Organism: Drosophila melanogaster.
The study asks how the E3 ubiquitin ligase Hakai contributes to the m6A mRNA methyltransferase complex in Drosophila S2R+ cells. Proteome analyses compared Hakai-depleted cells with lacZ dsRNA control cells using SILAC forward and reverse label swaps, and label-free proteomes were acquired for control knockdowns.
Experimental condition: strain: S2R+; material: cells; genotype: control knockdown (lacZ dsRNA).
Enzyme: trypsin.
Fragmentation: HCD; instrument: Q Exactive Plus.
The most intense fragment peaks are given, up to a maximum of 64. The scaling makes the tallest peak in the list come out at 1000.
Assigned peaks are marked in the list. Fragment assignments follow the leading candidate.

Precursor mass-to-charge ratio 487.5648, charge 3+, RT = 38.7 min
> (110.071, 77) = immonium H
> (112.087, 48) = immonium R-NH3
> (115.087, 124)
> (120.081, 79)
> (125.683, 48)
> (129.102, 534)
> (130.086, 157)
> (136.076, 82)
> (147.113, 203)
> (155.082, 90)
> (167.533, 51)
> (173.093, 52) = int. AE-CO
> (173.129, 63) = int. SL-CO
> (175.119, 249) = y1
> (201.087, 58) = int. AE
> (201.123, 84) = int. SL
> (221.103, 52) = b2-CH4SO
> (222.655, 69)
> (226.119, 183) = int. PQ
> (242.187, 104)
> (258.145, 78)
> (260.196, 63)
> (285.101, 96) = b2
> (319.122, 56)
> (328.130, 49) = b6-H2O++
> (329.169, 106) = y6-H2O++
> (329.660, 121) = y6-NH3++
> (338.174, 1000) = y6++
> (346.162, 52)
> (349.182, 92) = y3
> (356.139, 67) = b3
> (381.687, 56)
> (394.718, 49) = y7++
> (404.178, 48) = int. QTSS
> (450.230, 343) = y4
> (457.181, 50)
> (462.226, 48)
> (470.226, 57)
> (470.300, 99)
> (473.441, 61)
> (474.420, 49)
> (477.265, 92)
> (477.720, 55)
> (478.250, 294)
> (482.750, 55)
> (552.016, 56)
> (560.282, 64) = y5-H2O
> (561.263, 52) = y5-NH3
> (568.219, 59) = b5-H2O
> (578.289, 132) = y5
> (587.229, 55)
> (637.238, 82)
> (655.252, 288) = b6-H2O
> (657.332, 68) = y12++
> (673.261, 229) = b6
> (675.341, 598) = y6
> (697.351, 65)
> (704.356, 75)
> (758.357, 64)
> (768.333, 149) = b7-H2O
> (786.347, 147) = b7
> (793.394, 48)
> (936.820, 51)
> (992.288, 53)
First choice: M[+15.9949]HAETSLPQTSSR (prob. 0.99)
Molecular formula: C58H97N19O23S
Mass error: +0.0 ppm
Share of listed intensity explained: 59%
Bonds covered: 9 of 12
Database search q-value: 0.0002
Protein match: VWFA and cache domain-containing protein CG16868 (CG16868, Q5BI42)
Location: 528-540
Taxon: Drosophila melanogaster